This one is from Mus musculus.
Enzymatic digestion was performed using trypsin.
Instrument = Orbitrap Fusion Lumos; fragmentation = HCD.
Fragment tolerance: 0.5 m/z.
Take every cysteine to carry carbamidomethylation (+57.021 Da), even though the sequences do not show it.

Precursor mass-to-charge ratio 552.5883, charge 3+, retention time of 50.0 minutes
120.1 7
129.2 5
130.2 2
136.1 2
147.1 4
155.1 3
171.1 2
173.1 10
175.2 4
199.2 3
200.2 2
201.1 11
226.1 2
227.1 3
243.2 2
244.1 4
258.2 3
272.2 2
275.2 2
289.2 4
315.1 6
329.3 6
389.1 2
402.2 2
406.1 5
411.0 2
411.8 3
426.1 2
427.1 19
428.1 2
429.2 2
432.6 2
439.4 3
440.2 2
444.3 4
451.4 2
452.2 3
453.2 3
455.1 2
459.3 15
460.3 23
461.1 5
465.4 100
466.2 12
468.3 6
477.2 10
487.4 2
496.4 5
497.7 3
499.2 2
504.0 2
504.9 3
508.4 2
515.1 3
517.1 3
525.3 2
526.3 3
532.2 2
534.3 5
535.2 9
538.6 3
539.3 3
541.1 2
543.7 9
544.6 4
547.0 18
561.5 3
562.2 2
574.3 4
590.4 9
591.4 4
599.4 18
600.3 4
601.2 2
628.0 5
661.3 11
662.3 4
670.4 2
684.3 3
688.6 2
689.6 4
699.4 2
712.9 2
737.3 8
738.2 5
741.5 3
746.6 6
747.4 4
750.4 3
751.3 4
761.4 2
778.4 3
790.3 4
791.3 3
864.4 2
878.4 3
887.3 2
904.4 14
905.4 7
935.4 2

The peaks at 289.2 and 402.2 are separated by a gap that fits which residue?
Peak-to-peak difference 113.0; matches leucine or isoleucine (L/I), residue mass 113.1.

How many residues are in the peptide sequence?
Length: 15 residues.

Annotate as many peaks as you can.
[(175.2, "y1 +R"), (289.2, "y3 +GG"), (402.2, "y4 +I"), (459.3, "y5 +G"), (465.4, "y13³⁺"), (534.3, "b4"), (460.3, "b8²⁺"), (599.4, "b10²⁺ +YD"), (590.4, "b10-H2O²⁺"), (427.1, "y8²⁺ or y12³⁺"), (547.0, "prec-H2O³⁺"), (136.1, "Y immonium")]

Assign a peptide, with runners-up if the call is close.
FDDRGRGDYDGIGGR (0.99)

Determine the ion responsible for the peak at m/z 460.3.
That peak, m/z 460.3, is b8²⁺: the first 8 residues (FDDRGRGD), charge 2+.

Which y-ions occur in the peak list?
y1, y3, y4, y5 and y13.